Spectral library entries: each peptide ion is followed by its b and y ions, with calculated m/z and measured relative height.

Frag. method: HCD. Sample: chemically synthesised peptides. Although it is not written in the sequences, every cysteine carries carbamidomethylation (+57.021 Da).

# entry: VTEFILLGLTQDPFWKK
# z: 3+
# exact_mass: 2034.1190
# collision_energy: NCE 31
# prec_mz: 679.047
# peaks
(147.113,138) = y(1)
(201.123,779) = b(2)
(275.208,230) = y(2)
(330.166,174) = b(3)
(353.208,154) = y(5)^2
(461.287,124) = y(3)
(474.751,31) = y(7)^2
(477.234,145) = b(4)
(525.274,143) = y(8)^2
(581.816,66) = y(9)^2
(590.318,55) = b(5)
(608.355,61) = y(4)
(610.327,432) = y(10)^2
(666.869,514) = y(11)^2
(703.403,62) = b(6)
(705.408,999) = y(5)
(723.411,820) = y(12)^2
(779.953,418) = y(13)^2
(820.435,193) = y(6)
(853.487,584) = y(14)^2
(918.009,707) = y(15)^2
(948.494,190) = y(7)
(968.533,503) = y(16)^2
(1049.542,431) = y(8)
(1162.625,138) = y(9)
(1219.647,812) = y(10)
(1332.731,343) = y(11)
(1445.815,152) = y(12)
(1558.899,24) = y(13)
//

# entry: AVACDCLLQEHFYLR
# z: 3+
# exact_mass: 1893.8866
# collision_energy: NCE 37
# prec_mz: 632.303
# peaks
(171.113,999) = b(2)
(175.119,457) = y(1)
(242.150,187) = b(3)
(288.203,148) = y(2)
(368.200,100) = y(5)^2
(451.266,365) = y(3)
(496.751,24) = y(7)^2
(553.293,212) = y(8)^2
(598.335,526) = y(4)
(609.835,79) = y(9)^2
(689.850,130) = y(10)^2
(735.394,783) = y(5)
(747.364,95) = y(11)^2
(827.379,45) = y(12)^2
(862.898,57) = y(13)^2
(864.436,675) = y(6)
(992.495,937) = y(7)
(1105.579,819) = y(8)
(1218.663,223) = y(9)
(1378.694,108) = y(10)
(1493.721,117) = y(11)
//

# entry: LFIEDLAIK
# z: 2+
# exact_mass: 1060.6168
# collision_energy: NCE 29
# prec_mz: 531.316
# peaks
(147.113,39) = y(1)
(260.197,48) = y(2)
(261.160,434) = b(2)
(331.234,48) = y(3)
(374.244,23) = b(3)
(401.239,70) = y(7)^2
(444.318,56) = y(4)
(474.774,45) = y(8)^2
(503.286,10) = b(4)
(559.345,99) = y(5)
(618.313,11) = b(5)
(688.388,358) = y(6)
(801.472,999) = y(7)
(948.540,275) = y(8)
//

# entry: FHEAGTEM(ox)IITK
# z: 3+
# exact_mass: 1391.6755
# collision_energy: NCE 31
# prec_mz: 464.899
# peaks
(147.113,500) = y(1)
(237.668,24) = y(4)^2
(243.111,17) = b(4)^2
(248.160,999) = y(2)
(285.135,790) = b(2)
(311.186,55) = y(5)^2
(322.145,54) = b(6)^2
(361.245,612) = y(3)
(414.177,398) = b(3)
(426.231,44) = y(7)^2
(460.184,54) = b(8)^2
(474.329,556) = y(4)
(485.214,188) = b(4)
(542.236,306) = b(5)
(621.364,441) = y(5)
(643.283,199) = b(6)
(750.407,124) = y(6)
(772.326,210) = b(7)
(919.361,136) = b(8)
(1032.446,38) = b(9)
//

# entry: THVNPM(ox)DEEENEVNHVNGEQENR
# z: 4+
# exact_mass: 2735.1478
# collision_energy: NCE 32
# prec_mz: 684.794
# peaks
(175.119,58) = y(1)
(239.114,327) = b(2)
(275.143,123) = b(5)^2
(289.162,135) = y(2)
(338.182,180) = b(3)
(348.660,71) = b(6)^2
(406.174,116) = b(7)^2
(418.204,60) = y(3)
(452.225,999) = b(4)
(470.695,56) = b(8)^2
(535.216,32) = b(9)^2
(541.752,142) = y(9)^2
(546.263,155) = y(4)
(549.278,98) = b(5)
(598.774,155) = y(10)^2
(648.308,188) = y(11)^2
(656.759,16) = b(11)^2
(675.306,40) = y(5)
(696.313,234) = b(6)
(712.829,132) = y(12)^2
(721.280,40) = b(12)^2
(732.327,183) = y(6)
(762.317,97) = y(19)^3
(769.851,388) = y(13)^2
(800.332,12) = y(20)^3
(811.340,200) = b(7)
(834.372,286) = y(14)^2
(846.370,485) = y(7)
(898.893,227) = y(15)^2
(940.383,125) = b(8)
(945.438,260) = y(8)
(945.900,74) = b(16)^2
(963.415,85) = y(16)^2
(1002.921,32) = b(17)^2
(1020.928,164) = y(17)^2
(1069.426,84) = b(9)
(1082.497,120) = y(9)
(1196.540,141) = y(10)
(1295.609,20) = y(11)
//

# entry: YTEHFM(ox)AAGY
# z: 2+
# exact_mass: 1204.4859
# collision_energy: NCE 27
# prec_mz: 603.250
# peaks
(182.081,854) = y(1)
(239.103,999) = y(2)
(265.118,45) = b(2)
(310.140,80) = y(3)
(339.648,9) = b(5)^2
(381.177,58) = y(4)
(394.161,6) = b(3)
(413.165,189) = b(6)^2
(448.684,193) = b(7)^2
(484.203,39) = b(8)^2
(512.713,31) = b(9)^2
(528.212,9) = y(5)
(531.220,78) = b(4)
(675.281,10) = y(6)
(678.288,134) = b(5)
(812.340,12) = y(7)
(825.324,207) = b(6)
(896.361,389) = b(7)
(941.382,24) = y(8)
(967.398,425) = b(8)
(1024.419,259) = b(9)
(1042.430,40) = y(9)
//

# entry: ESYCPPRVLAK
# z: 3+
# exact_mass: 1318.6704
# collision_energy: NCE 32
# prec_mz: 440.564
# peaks
(147.113,136) = y(1)
(217.082,8) = b(2)
(218.150,75) = y(2)
(331.234,11) = y(3)
(342.232,85) = y(6)^2
(390.758,999) = y(7)^2
(430.302,6) = y(4)
(470.773,342) = y(8)^2
(552.305,34) = y(9)^2
(586.404,22) = y(5)
(595.821,13) = y(10)^2
(683.456,353) = y(6)
(780.509,303) = y(7)
(940.540,27) = y(8)
//

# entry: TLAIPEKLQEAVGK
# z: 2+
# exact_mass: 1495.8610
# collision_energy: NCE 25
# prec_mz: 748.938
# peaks
(147.113,19) = y(1)
(204.134,112) = y(2)
(215.139,169) = b(2)
(286.176,762) = b(3)
(303.203,38) = y(3)
(374.240,35) = y(4)
(399.260,183) = b(4)
(436.764,7) = y(8)^2
(496.313,5) = b(5)
(503.282,16) = y(5)
(549.811,318) = y(10)^2
(562.322,6) = b(10)^2
(597.840,24) = b(11)^2
(606.353,122) = y(11)^2
(625.356,5) = b(6)
(631.341,15) = y(6)
(641.872,120) = y(12)^2
(647.374,6) = b(12)^2
(698.414,22) = y(13)^2
(744.425,36) = y(7)
(866.535,13) = b(8)
(872.520,27) = y(8)
(994.593,10) = b(9)
(1001.563,17) = y(9)
(1098.615,999) = y(10)
(1123.636,24) = b(10)
(1194.673,23) = b(11)
(1211.699,27) = y(11)
(1282.737,65) = y(12)
(1293.741,46) = b(12)
(1350.763,8) = b(13)
//

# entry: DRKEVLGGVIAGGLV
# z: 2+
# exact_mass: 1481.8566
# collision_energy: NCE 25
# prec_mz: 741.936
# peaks
(118.086,10) = y(1)
(231.170,16) = y(2)
(345.213,6) = y(4)
(416.250,18) = y(5)
(477.772,18) = b(9)^2
(529.334,15) = y(6)
(534.314,20) = b(10)^2
(569.833,24) = b(11)^2
(598.343,17) = b(12)^2
(626.854,102) = b(13)^2
(628.341,14) = b(5)
(683.396,141) = b(14)^2
(684.422,22) = y(14)^2
(742.446,999) = y(9)
(798.447,9) = b(7)
(954.537,23) = b(9)
(1067.621,41) = b(10)
(1138.658,15) = b(11)
(1195.679,6) = b(12)
(1252.701,22) = b(13)
//